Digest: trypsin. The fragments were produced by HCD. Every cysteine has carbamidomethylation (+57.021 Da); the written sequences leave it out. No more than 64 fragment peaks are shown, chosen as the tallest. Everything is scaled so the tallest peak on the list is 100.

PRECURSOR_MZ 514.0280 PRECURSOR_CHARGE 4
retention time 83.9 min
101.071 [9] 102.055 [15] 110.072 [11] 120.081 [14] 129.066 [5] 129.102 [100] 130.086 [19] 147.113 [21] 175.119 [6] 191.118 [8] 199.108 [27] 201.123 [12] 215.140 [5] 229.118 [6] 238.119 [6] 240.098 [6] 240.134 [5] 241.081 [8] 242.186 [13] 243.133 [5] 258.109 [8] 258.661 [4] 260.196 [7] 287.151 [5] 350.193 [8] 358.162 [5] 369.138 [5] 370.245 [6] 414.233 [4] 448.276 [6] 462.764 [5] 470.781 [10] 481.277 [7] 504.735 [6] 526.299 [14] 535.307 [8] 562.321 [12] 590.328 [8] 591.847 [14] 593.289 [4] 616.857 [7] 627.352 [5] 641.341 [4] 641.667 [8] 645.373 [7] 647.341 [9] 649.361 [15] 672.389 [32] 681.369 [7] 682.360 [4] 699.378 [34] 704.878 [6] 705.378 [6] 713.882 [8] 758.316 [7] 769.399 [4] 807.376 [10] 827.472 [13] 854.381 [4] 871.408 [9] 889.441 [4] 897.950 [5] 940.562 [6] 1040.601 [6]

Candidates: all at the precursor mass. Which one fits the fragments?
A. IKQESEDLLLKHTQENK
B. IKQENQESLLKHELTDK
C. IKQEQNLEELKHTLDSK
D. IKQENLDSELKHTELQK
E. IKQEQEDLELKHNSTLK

Pick E, IKQEQEDLELKHNSTLK. Count the b and y ions that match: 5 for A, 4 for B, 6 for C, 4 for D and 18 for E.

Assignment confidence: high
Fragment annotation: y1-H2O (129.102), y6 (699.378), y1 (147.113), y1-NH3 (130.086), immonium E (102.055), y11²⁺ (649.361), y10²⁺ (591.847), y9-H2O²⁺ (526.299), y7 (827.472), b2 (242.186), y5 (562.321), int. DL-CO (201.123), immonium H (110.072), y8²⁺ (470.781), immonium Q (101.071), b7 (871.408), y16³⁺ (647.341), y9²⁺ (535.307), y12²⁺ (713.882), y6²⁺ (350.193), int. QE (258.109), y2 (260.196), y6-H2O (681.369), b4-H2O (481.277), int. DL (229.118), y12-H2O²⁺ M+1 (705.378), int. QE-H2O (240.098), y8 (940.562), b3 (370.245), y12-H2O²⁺ (704.878), y4 (448.276), int. TL (215.140), int. LE (243.133), int. EDL (358.162), b5 (627.352), y15-NH3²⁺ (897.950), y13-NH3²⁺ (769.399), b7-NH3 (854.381), y6-NH3 (682.360)